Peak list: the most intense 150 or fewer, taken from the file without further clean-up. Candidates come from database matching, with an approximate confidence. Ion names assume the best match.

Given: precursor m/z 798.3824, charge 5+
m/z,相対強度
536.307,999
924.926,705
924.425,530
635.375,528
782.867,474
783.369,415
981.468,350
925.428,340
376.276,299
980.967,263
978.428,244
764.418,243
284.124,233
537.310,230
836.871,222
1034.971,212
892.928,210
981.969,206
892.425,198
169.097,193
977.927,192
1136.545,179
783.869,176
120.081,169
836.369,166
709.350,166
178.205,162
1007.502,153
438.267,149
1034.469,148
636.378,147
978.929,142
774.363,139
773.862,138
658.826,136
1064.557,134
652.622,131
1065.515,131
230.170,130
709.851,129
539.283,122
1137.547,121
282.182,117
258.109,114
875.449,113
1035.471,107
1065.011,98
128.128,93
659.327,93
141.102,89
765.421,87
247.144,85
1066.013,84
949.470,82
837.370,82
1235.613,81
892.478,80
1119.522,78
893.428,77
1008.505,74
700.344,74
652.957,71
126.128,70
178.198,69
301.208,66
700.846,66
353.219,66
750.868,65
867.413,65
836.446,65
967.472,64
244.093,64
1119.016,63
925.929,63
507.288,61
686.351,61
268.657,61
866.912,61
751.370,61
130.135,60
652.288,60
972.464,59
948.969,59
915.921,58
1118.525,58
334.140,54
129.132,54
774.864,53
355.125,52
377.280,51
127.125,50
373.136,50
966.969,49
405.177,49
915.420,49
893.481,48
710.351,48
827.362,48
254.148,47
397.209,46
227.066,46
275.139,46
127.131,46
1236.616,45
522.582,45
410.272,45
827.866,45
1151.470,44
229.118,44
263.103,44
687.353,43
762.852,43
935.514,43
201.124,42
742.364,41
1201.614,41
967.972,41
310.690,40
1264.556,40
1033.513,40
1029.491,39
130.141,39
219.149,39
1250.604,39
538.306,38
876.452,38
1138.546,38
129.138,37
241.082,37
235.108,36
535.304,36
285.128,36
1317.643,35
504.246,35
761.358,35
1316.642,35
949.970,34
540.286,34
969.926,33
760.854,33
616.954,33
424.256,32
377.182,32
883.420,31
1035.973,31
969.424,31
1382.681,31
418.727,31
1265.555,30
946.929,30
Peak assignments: 120.081 imm F, 126.128 tag reporter, 127.125 tag reporter, 127.131 tag reporter, 128.128 tag reporter, 129.132 tag reporter, 129.138 tag reporter, 130.135 tag reporter, 130.141 tag reporter, 230.170 tag ion, 258.109 internal AAD, 268.657 y2(2+), 282.182 internal LPA, 284.124 internal PAD, 285.128 internal PAD iso1, 301.208 b1, 334.140 internal ADF, 353.219 internal PAIA, 355.125 internal EDQ-H2O, 373.136 internal EDQ, 376.276 y1, 377.280 y1 iso1, 397.209 internal PADL, 405.177 internal AADF, 410.272 a2, 424.256 internal PAIAA, 438.267 b2, 536.307 y2, 537.310 y2 iso1, 539.283 internal PAIAAD, 540.286 internal PAIAAD iso1, 635.375 y3, 636.378 y3 iso1, 652.288 b15(3+), 652.622 b15(3+) iso1, 652.957 b15(3+) iso2, 762.852 b11(2+), 764.418 y4, 765.421 y4 iso1, 827.362 b12-H2O(2+), 827.866 b12-H2O(2+) iso1, 836.369 b12(2+), 836.871 b12(2+) iso1, 837.370 b12(2+) iso2, 875.449 y5-NH3, 876.452 y5-NH3 iso1, 892.478 y5, 893.481 y5 iso1, 977.927 b15(2+), 978.428 b15(2+) iso1, 978.929 b15(2+) iso2, 1007.502 y6, 1008.505 y6 iso1, 1034.469 b16(2+), 1034.971 b16(2+) iso1, 1035.471 b16(2+) iso2, 1035.973 b16(2+) iso3, 1118.525 b18(2+), 1136.545 y7, 1137.547 y7 iso1, 1138.546 y7 iso2, 1235.613 y8, 1236.616 y8 iso1, 1382.681 y9
Hits:
1. (+229.16)-AHC(+57.02)LSEVEH(+15.99)DTM(+15.99)PADLPAIAADFVEDQEVC(+57.02)K(+229.16) (0.65)
2. something unlisted (0.35)
Measured neutral mass: 3986.876 Da

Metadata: Species sampled: Mus musculus. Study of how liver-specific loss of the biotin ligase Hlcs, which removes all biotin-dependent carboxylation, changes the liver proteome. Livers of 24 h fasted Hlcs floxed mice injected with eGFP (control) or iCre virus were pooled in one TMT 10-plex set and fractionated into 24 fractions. Experimental condition: run type: fraction series; material: liver; genotype: Hlcs floxed; time: 24 h fasted; tmt mix: eGFP-injected control and iCre-injected Hlcs liver knockout; fraction: 19. The peptides result from digestion with trypsin. Peptides were fragmented with HCD and the spectra were recorded on Orbitrap Fusion Lumos.